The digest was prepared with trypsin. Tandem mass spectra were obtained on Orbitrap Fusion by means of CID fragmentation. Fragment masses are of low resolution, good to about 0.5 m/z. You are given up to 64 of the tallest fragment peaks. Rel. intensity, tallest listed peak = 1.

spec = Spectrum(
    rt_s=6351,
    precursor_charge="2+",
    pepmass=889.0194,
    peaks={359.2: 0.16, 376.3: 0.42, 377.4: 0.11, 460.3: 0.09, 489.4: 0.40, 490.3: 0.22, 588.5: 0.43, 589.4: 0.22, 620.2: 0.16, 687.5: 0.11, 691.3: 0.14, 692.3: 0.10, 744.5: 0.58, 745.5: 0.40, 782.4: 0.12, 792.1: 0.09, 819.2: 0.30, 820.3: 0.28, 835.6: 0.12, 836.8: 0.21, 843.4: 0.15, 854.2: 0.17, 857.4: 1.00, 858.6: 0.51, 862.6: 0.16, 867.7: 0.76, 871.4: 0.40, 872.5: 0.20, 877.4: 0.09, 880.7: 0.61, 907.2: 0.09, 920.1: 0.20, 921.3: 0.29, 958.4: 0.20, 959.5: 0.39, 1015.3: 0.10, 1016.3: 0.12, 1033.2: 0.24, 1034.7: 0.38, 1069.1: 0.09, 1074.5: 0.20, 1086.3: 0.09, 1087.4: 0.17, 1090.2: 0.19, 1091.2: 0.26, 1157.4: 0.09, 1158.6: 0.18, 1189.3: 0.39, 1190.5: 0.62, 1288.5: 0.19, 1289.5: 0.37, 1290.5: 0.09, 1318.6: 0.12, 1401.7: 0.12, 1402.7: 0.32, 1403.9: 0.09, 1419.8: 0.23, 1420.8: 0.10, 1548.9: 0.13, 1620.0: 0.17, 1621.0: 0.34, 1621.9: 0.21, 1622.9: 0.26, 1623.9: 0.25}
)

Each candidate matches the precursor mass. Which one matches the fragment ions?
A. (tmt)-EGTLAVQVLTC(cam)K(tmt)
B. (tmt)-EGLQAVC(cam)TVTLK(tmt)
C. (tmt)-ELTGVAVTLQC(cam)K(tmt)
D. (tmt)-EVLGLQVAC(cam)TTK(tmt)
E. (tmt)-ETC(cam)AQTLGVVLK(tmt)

E ((tmt)-ETC(cam)AQTLGVVLK(tmt)).

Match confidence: 0.99
Annotation: 359.2 = b1+ or y1-NH3+, 376.3 = y1+, 377.4 = y1+ iso1, 460.3 = b2+, 489.4 = y2+, 588.5 = y3+, 589.4 = y3+ iso1, 620.2 = b3+, 687.5 = y4+, 691.3 = b4+, 744.5 = y5+, 819.2 = b5+, 857.4 = y6+, 858.6 = y6+ iso1, 880.7 = parent-NH3++, 958.4 = y7+, 1015.3 = b7-H2O+, 1016.3 = b7-NH3+, 1033.2 = b7+, 1157.4 = y9+, 1189.3 = b9+, 1288.5 = b10+, 1401.7 = b11+